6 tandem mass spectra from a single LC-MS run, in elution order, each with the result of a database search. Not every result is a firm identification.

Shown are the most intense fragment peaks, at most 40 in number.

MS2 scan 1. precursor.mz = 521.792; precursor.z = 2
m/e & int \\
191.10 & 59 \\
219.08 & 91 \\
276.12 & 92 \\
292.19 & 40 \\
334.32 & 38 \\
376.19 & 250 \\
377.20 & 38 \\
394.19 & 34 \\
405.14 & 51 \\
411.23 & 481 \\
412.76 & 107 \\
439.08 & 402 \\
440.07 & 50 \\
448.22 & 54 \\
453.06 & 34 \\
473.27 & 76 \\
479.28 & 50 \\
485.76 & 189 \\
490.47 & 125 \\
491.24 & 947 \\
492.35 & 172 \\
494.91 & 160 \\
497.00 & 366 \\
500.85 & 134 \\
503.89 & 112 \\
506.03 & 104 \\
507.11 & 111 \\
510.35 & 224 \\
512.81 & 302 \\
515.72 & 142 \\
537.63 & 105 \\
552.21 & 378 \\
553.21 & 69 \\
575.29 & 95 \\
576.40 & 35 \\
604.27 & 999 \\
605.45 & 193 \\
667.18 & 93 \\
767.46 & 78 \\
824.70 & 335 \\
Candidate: FAGYIDK(tmt) 0.99
Modified residues: a TMT 6/10/11-plex tag on K7
Fragment matches: [(376.19, "y1"), (491.24, "y2"), (604.27, "y3"), (767.46, "y4"), (412.76, "y5^2"), (448.22, "y6^2"), (219.08, "b2"), (276.12, "b3"), (439.08, "b4"), (552.21, "b5"), (667.18, "b6"), (473.27, "y2-H2O"), (191.10, "a2"), (512.81, "precursor-H2O^2"), (377.20, "y1 iso1"), (440.07, "b4 iso1"), (492.35, "y2 iso1"), (553.21, "b5 iso1"), (605.45, "y3 iso1")]

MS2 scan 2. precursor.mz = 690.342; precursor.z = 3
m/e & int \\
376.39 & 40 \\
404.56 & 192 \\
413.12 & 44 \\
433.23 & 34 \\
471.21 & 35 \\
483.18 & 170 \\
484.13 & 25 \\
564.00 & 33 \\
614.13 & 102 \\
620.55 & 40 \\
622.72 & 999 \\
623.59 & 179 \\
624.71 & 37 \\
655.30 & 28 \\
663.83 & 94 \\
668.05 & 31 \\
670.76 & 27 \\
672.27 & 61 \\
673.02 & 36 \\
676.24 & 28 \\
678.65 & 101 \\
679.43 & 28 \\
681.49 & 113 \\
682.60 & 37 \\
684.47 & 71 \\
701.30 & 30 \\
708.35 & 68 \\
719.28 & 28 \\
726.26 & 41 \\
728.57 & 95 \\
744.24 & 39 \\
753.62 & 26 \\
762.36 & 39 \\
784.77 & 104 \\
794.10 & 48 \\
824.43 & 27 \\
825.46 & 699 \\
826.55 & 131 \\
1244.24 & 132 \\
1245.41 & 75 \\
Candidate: (tmt)-IQPGTVPGC(cam)NN(deam)SMPGGPR 0.50 / (tmt)-IQPGTVPGC(cam)N(deam)NSMPGGPR 0.35
Protein's organism: Mus musculus
Fragment matches (best match): [(483.18, "y5"), (614.13, "y6"), (701.30, "y7"), (1244.24, "y12"), (622.72, "y12^2"), (672.27, "y13^2"), (471.21, "b2"), (726.26, "b5"), (825.46, "b6"), (728.57, "b12^2"), (708.35, "b5-H2O"), (719.28, "b12-H2O^2"), (784.77, "b13-H2O^2"), (484.13, "y5 iso1"), (826.55, "b6 iso1"), (1245.41, "y12 iso1")]

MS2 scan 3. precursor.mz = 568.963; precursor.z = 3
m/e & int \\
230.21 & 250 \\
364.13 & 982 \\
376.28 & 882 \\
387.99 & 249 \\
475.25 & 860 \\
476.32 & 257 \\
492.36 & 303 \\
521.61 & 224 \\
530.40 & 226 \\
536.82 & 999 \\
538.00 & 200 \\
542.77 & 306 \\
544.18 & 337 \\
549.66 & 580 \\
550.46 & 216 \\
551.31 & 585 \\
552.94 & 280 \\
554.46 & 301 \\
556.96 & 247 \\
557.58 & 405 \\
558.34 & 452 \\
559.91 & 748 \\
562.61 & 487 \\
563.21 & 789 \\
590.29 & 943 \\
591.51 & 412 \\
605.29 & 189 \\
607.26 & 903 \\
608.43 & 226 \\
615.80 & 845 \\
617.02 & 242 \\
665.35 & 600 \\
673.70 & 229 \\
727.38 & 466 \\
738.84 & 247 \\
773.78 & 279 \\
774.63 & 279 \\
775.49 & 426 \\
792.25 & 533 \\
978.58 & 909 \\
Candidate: (tmt)-FN(deam)DNAWHDVK(tmt) 0.95
Modified residues: a TMT 6/10/11-plex tag on the N-terminus, deamidation on N2 and a TMT 6/10/11-plex tag on K10
Fragment matches: [(376.28, "y1"), (475.25, "y2"), (590.29, "y3"), (727.38, "y4"), (492.36, "b2"), (792.25, "b5"), (978.58, "b6"), (558.34, "b7^2"), (615.80, "b8^2"), (387.99, "b5-H2O^2"), (607.26, "b3 or y8^2"), (563.21, "precursor-H2O^3"), (476.32, "y2 iso1")]

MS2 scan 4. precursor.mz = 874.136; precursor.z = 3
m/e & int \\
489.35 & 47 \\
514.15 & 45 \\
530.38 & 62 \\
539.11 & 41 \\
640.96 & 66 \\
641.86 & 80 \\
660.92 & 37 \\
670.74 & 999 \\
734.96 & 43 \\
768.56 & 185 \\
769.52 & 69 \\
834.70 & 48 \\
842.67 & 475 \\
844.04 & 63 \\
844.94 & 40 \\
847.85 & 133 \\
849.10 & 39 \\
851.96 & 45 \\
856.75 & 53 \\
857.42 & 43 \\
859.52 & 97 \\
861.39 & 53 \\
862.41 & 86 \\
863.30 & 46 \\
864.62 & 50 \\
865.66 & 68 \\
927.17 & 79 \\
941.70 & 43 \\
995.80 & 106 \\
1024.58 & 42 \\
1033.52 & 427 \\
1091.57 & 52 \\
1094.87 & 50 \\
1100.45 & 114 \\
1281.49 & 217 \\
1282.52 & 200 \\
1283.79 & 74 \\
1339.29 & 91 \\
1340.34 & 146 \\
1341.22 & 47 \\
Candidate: unknown

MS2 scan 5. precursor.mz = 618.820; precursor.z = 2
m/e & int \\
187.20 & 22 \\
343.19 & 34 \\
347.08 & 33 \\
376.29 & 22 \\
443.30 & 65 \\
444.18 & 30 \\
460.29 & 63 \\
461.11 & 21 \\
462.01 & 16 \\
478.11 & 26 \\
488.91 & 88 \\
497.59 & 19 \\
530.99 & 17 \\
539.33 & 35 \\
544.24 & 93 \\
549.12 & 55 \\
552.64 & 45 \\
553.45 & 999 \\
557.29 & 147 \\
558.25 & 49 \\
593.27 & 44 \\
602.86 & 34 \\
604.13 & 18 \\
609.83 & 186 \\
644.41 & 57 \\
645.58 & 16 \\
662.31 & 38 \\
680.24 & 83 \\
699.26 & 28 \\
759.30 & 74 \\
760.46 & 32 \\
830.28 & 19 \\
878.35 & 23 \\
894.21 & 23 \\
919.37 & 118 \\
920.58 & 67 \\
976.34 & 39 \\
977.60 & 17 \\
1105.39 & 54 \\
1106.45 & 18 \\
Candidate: (tmt)-ITISDC(cam)GQ(deam)L 0.98
Modified residues: a TMT 6/10/11-plex tag on the N-terminus, carbamidomethylation on C6 and deamidation on Q8; Protein's organism: Mus musculus
Fragment matches: [(478.11, "y4"), (593.27, "y5"), (680.24, "y6"), (894.21, "y8"), (343.19, "b1"), (557.29, "b3"), (644.41, "b4"), (759.30, "b5"), (919.37, "b6"), (976.34, "b7"), (1105.39, "b8"), (662.31, "y6-H2O"), (539.33, "b3-H2O"), (609.83, "precursor-H2O^2"), (558.25, "b3 iso1"), (645.58, "b4 iso1"), (760.46, "b5 iso1"), (1106.45, "b8 iso1")]

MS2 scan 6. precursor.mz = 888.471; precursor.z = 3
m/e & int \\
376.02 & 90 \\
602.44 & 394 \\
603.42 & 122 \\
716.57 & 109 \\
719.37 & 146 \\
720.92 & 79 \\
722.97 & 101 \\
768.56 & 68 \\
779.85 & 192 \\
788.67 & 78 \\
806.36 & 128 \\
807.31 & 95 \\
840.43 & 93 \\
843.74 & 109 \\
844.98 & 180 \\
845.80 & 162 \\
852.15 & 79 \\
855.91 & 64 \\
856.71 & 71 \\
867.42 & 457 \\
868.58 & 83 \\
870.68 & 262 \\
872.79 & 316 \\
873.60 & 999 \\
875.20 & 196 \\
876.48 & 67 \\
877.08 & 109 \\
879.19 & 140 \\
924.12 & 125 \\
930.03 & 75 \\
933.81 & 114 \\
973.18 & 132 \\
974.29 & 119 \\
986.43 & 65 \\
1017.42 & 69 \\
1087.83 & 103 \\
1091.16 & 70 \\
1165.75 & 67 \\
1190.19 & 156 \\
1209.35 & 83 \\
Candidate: (tmt)-TQFLSPTQNESLLEENPEK(tmt) picked at isotope +1 0.75
Fragment matches: [(602.44, "y3"), (716.57, "y4"), (1087.83, "y7"), (719.37, "b4"), (806.36, "b5"), (844.98, "b13^2"), (986.43, "b7-H2O"), (722.97, "b11-H2O^2"), (603.42, "y3 iso1")]

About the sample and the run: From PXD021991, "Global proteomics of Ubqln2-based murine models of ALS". Species in the dataset: Homo sapiens and Mus musculus. The study asks how loss or mutation of the proteasome shuttle UBQLN2, linked to familial ALS/FTD, changes the proteome of mouse neural tissue. This dataset is one TMT10-plex of hippocampus from Ubqln2 knockout and wild-type littermate male mice. It was split into 12 high-pH reversed-phase fractions, each analysed by SPS-MS3. Sample details: material: hippocampus; tmt channels: Ubqln2 knockout and wild type littermates mixed; method: TMT10-plex SPS-MS3, Orbitrap Fusion; fraction: 4. Peptides were generated by digestion with trypsin. Ion dissociation was performed by CID. Expect fragment mass errors of up to 0.5 m/z.